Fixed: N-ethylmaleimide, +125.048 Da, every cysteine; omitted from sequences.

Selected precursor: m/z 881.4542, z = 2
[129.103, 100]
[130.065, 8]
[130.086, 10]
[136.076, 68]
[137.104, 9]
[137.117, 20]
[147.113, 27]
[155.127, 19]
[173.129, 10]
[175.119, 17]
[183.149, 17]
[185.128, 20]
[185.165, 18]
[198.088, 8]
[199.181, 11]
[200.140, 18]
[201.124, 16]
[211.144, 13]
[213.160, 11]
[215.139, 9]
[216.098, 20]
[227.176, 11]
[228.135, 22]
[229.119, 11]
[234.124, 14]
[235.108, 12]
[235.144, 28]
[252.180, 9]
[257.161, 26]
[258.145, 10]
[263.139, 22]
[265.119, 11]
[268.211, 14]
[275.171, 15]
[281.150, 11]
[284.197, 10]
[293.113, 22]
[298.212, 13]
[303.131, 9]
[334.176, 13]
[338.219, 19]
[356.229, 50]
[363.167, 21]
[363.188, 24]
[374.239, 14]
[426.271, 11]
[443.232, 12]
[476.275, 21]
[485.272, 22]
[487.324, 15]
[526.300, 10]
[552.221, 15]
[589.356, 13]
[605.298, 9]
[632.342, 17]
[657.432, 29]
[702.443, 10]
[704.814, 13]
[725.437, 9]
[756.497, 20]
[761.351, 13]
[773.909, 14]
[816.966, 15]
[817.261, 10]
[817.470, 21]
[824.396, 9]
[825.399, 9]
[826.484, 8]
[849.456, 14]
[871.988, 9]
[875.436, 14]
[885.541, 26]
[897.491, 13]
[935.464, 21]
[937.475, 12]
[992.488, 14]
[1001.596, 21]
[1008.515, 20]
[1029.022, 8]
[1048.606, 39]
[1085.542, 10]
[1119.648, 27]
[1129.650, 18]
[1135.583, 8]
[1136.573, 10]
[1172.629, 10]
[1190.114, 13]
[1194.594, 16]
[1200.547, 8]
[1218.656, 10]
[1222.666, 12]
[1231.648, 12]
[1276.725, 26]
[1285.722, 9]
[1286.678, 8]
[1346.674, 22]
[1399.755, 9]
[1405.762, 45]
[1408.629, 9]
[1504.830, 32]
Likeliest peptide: NTFLEM[+15.9949]ITDHYIIK[+8.0142]
Reliability: 0.80
Measured neutral mass: 1760.894 Da
What each peak is:
136.08  Imm-Y
363.17  b3
216.10  b2
137.12  y1-H2O
155.13  y1
268.21  y2
849.46  prec-CH4SO++
773.91  y12++
897.49  y7
605.30  b5
198.09  b2-H2O
1200.55  b10-H2O

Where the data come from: The origin of the sample is Drosophila melanogaster. Experimental condition: strain: S2R+; material: cells; silac mix: Hakai knockdown (heavy) vs lacZ control knockdown (light), forward. The protein sample was treated with trypsin for digestion. Instrument and fragmentation method: Q Exactive Plus, HCD.